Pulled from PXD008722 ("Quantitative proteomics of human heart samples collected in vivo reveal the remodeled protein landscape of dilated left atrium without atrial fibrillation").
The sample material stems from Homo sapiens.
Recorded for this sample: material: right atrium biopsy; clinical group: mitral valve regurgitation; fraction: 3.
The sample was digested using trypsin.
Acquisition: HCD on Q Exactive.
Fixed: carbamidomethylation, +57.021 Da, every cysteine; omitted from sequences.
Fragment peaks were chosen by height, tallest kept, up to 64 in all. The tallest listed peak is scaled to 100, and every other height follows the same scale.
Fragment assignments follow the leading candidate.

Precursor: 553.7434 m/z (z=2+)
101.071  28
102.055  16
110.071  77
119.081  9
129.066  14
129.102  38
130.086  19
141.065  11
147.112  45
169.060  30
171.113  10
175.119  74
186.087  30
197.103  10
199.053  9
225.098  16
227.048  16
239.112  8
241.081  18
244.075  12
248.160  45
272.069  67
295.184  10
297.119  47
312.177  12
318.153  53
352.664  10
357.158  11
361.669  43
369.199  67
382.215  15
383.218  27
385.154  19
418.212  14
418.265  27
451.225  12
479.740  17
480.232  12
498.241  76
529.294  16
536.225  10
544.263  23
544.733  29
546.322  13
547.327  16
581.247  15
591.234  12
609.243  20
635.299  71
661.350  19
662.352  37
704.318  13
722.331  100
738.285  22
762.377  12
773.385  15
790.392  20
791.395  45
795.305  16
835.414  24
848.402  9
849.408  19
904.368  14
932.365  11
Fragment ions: y1 +R 175.119 | y2 +H 312.177 | y3 +G 369.199 | y4 +E 498.241 | y5 +H 635.299 | y5 2+ 318.153 | y6 +S 722.331 | y6 2+ 361.669 | y7 +L 835.414 | y7 2+ 418.212 | b2 +CQ[Ammonia-loss] 272.069 | b3 +L 385.154 | b5 +SH 609.243 | b6 +E 738.285 | b7 +G 795.305 | b8 +H 932.365 | y4-H2O 480.232 | y6-H2O 704.318 | y6-H2O 2+ 352.664 | b5-H2O 591.234 | a2 244.075 | a3 357.158 | a5 581.247 | a8 904.368 | precursor-H2O 2+ 544.733 | internal-SH-CO 197.103 | internal-SH 225.098 | E immonium 102.055 | H immonium 110.071
Peptide: CQ[Ammonia-loss]LSHEGHR
Conf.: probable, 90%
PTMs: ammonia loss on Q2
Precursor error: -0.1 ppm
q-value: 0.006
Protein: Obscurin (OBSCN, Q5VST9)
Order taken from the database: C1-Q2